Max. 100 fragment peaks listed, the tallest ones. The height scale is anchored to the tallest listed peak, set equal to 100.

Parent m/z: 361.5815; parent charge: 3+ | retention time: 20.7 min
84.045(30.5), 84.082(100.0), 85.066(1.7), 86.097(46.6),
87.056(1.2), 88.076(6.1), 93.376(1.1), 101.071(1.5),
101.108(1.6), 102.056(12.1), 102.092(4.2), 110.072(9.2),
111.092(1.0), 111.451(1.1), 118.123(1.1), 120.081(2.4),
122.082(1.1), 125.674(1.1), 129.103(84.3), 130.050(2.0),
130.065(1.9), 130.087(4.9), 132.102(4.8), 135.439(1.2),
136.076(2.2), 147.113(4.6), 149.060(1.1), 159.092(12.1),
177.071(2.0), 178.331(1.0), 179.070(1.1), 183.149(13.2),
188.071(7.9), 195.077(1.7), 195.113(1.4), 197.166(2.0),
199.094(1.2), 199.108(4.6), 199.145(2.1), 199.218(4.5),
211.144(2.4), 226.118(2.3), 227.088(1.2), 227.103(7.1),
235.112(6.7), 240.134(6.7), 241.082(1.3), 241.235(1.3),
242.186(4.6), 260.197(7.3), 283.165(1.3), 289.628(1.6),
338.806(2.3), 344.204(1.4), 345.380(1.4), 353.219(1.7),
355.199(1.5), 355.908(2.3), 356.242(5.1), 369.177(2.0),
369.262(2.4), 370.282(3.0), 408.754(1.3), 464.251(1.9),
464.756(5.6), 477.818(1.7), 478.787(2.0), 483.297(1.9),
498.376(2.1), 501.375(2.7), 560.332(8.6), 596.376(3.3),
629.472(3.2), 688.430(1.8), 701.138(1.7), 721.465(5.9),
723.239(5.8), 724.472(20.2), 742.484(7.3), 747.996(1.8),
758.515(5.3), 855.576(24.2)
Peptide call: KVPEKKLKL (prob. 99%)
Molecular formula: C51H95N13O12; Error: +0.3 ppm; Matched intensity: 44%; Backbone bonds with an ion: 7 of 8; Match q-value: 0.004; From protein: Negative elongation factor B (NELFB, Q8WX92); Taxon: Homo sapiens; Order not fixed by the main ion series: K6-L7
Assignments: 84.045 -> imm. E-18, 84.082 -> imm. K-17, 86.097 -> imm. L/I, 101.108 -> a(1), 102.056 -> imm. E, 132.102 -> y(1), 211.144 -> b(2)-17, 242.186 -> y(2)-18, 260.197 -> y(2), 355.908 -> prec-17^3, 477.818 -> y(8)^2, 501.375 -> y(4), 629.472 -> y(5), 758.515 -> y(6), 855.576 -> y(7)

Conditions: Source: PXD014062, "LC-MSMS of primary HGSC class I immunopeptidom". Sample source (organism): Homo sapiens. Conditions of this sample: material: ovarian tumor tissue; clinical group: high-grade serous ovarian carcinoma; extract: MHC class I immunoprecipitated peptides (W6/32). Undigested sample; no protease applied. For these measurements the instrument was Q Exactive HF.